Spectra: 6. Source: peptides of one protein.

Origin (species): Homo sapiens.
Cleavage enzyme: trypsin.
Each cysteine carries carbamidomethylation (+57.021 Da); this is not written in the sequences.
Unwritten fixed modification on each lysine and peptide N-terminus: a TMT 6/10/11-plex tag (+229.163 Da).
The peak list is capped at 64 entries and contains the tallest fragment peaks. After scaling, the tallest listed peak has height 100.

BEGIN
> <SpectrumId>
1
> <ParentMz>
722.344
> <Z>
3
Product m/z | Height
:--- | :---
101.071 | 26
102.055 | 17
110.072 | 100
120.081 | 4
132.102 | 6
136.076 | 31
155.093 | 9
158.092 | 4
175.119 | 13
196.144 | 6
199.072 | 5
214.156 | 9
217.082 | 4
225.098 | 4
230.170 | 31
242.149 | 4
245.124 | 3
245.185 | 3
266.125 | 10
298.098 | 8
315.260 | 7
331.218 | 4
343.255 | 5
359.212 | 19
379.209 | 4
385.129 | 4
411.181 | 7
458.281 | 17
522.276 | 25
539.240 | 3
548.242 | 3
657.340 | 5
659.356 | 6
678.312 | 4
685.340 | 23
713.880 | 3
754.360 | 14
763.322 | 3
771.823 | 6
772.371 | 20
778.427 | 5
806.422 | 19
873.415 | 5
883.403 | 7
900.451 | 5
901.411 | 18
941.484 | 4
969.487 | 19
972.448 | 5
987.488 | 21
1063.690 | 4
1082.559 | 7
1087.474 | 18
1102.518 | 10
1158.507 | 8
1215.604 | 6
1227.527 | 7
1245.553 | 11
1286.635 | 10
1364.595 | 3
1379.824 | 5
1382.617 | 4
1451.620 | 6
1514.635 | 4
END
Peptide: EYYSEADASHCIHQIL 99%
Matched peaks: 101.071 -> Q immonium; 102.055 -> E immonium; 110.072 -> H immonium; 132.102 -> y1; 136.076 -> Y immonium; 199.072 -> internal-SE-H2O; 214.156 -> internal-QI-CO; 217.082 -> internal-SE; 225.098 -> internal-SH; 230.170 -> whole tag; 242.149 -> internal-QI; 245.185 -> y2; 266.125 -> internal-HQ; 298.098 -> internal-HC; 331.218 -> a1; 359.212 -> b1; 379.209 -> internal-IHQ; 385.129 -> internal-SHC; 411.181 -> internal-HCI; 522.276 -> b2; 539.240 -> internal-CIHQ; 548.242 -> internal-HCIH; 657.340 -> a3; 685.340 -> b3; 754.360 -> b4-H2O; 771.823 -> b11^2; 772.371 -> b4; 873.415 -> a5; 883.403 -> b5-H2O; 901.411 -> b5; 972.448 -> b6; 1087.474 -> b7; 1158.507 -> b8; 1227.527 -> b9-H2O; 1245.553 -> b9; 1364.595 -> b10-H2O; 1382.617 -> b10

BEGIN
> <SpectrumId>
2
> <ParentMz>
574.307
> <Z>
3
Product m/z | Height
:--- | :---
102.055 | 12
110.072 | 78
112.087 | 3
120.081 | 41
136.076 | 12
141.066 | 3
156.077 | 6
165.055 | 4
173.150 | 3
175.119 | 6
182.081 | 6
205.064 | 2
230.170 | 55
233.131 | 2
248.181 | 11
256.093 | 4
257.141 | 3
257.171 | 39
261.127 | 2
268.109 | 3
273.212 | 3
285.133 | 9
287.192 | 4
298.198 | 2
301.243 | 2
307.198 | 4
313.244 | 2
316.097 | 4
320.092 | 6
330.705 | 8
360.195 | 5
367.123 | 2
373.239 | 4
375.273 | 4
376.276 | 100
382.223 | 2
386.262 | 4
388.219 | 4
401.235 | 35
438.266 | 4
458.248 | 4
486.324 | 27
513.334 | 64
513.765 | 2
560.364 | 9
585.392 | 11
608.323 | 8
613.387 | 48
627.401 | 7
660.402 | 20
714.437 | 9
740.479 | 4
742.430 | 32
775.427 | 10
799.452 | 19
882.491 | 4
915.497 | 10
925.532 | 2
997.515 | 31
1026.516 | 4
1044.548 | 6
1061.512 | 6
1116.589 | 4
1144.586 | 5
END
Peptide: GNLVEGM(ox)DFHK 99%
Matched peaks: 102.055 -> E immonium; 110.072 -> H immonium; 120.081 -> F immonium; 205.064 -> internal-GM(ox); 230.170 -> whole tag; 257.141 -> internal-FH-CO; 257.171 -> y2^2; 285.133 -> internal-FH; 287.192 -> b1; 320.092 -> internal-GM(ox)D; 330.705 -> y3^2; 373.239 -> a2; 376.276 -> y1; 388.219 -> y4^2; 401.235 -> b2; 486.324 -> a3; 513.334 -> y2; 585.392 -> a4; 613.387 -> b4; 660.402 -> y3; 714.437 -> a5; 742.430 -> b5; 775.427 -> y4; 799.452 -> b6; 882.491 -> b7-CH4SO; 997.515 -> b8-CH4SO; 1061.512 -> b8; 1144.586 -> b9-CH4SO

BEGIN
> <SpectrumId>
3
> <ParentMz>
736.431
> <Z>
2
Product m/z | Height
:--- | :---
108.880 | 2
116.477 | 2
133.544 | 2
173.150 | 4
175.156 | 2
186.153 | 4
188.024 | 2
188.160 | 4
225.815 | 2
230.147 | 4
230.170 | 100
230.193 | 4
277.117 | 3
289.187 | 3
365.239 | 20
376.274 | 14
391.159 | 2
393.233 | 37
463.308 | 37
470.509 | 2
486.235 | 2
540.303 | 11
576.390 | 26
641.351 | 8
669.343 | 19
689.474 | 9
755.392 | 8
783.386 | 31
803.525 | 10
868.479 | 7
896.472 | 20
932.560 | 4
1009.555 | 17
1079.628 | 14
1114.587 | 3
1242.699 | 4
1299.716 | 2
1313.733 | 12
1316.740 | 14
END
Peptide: YFENLLSK 99%
Matched peaks: 230.170 -> whole tag; 277.117 -> internal-FE; 365.239 -> a1; 376.274 -> y1; 391.159 -> internal-FEN; 393.233 -> b1; 463.308 -> y2; 540.303 -> b2; 576.390 -> y3; 641.351 -> a3; 669.343 -> b3; 689.474 -> y4; 755.392 -> a4; 783.386 -> b4; 803.525 -> y5; 868.479 -> a5; 896.472 -> b5; 932.560 -> y6; 1009.555 -> b6; 1079.628 -> y7

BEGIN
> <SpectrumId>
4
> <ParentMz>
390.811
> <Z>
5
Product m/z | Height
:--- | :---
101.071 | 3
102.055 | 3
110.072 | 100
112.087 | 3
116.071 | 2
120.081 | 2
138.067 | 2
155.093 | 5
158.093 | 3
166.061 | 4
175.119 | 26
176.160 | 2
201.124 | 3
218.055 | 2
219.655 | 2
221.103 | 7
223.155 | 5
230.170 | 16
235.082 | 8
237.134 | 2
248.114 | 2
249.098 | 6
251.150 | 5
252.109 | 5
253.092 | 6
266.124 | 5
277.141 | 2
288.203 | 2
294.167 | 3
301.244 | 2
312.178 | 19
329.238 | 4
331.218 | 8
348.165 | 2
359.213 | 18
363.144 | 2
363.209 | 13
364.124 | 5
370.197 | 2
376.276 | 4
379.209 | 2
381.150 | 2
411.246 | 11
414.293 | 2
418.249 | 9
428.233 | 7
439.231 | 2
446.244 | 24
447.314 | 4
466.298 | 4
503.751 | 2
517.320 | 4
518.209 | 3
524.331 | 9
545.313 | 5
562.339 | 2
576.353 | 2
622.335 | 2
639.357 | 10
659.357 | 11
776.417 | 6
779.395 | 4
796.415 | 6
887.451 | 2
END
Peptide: ESVNHIHQHDIVHR 99%
Matched peaks: 101.071 -> Q immonium; 102.055 -> E immonium; 110.072 -> H immonium; 112.087 -> R-NH3 immonium; 158.093 -> y1-NH3; 175.119 -> y1; 223.155 -> internal-HI-CO; 230.170 -> whole tag; 237.134 -> internal-VH; 251.150 -> internal-HI; 252.109 -> internal-NH; 253.092 -> internal-HD; 266.124 -> internal-HQ; 294.167 -> y2-H2O; 312.178 -> y2; 331.218 -> a1; 359.213 -> b1; 379.209 -> internal-IHQ; 381.150 -> internal-QHD; 411.246 -> y3; 418.249 -> a2; 428.233 -> b2-H2O; 446.244 -> b2; 517.320 -> a3; 518.209 -> internal-HQHD; 524.331 -> y4; 545.313 -> b3; 622.335 -> y5-NH3; 639.357 -> y5; 659.357 -> b4; 776.417 -> y6; 779.395 -> b5-NH3; 796.415 -> b5; 887.451 -> y7-NH3

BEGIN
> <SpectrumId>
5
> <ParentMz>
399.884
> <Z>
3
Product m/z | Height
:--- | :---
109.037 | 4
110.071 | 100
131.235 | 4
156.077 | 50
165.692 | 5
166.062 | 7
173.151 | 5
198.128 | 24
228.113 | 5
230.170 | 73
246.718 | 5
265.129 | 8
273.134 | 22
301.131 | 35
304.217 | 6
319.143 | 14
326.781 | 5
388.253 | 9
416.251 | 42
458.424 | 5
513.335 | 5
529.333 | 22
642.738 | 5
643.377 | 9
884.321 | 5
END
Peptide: WLNVHYH 99%
Matched peaks: 110.071 -> H immonium; 156.077 -> y1; 230.170 -> whole tag; 301.131 -> y2-H2O; 319.143 -> y2; 388.253 -> a1; 416.251 -> b1; 529.333 -> b2; 643.377 -> b3

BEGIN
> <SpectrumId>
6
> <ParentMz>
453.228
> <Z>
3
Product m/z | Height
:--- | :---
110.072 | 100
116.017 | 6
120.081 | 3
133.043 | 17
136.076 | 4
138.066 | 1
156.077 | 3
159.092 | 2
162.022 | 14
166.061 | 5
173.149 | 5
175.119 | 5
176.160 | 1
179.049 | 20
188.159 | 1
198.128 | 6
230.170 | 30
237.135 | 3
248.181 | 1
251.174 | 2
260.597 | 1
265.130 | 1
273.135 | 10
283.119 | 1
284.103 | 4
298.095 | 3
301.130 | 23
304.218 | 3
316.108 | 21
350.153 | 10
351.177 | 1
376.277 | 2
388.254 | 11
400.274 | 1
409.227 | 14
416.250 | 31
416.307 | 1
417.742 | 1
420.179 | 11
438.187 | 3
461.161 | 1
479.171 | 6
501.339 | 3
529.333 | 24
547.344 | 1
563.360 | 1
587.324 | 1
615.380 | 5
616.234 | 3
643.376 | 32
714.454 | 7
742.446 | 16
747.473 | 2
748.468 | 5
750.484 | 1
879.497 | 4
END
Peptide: WLNVHYHC 99%
Matched peaks: 110.072 -> H immonium; 133.043 -> C(cam) immonium; 136.076 -> Y immonium; 159.092 -> W immonium; 179.049 -> y1; 230.170 -> whole tag; 237.135 -> internal-VH; 273.135 -> internal-HY-CO; 298.095 -> y2-H2O; 301.130 -> internal-HY; 316.108 -> y2; 351.177 -> internal-NVH; 388.254 -> a1; 416.250 -> b1; 438.187 -> internal-HYH; 461.161 -> y3-H2O; 479.171 -> y3; 501.339 -> a2; 529.333 -> b2; 615.380 -> a3; 616.234 -> y4; 643.376 -> b3; 714.454 -> a4; 742.446 -> b4; 879.497 -> b5

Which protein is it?
Calcium/calmodulin-dependent protein kinase type II subunit gamma (CAMK2G, Q13555).

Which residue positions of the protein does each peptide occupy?
EYYSEADASHCIHQIL (106-121), ESVNHIHQHDIVHR (122-135), GNLVEGMDFHK (466-476), YFENLLSK (478-485), WLNVHYH (542-548), WLNVHYHC (542-549).

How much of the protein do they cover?
10% (57 of 558 residues).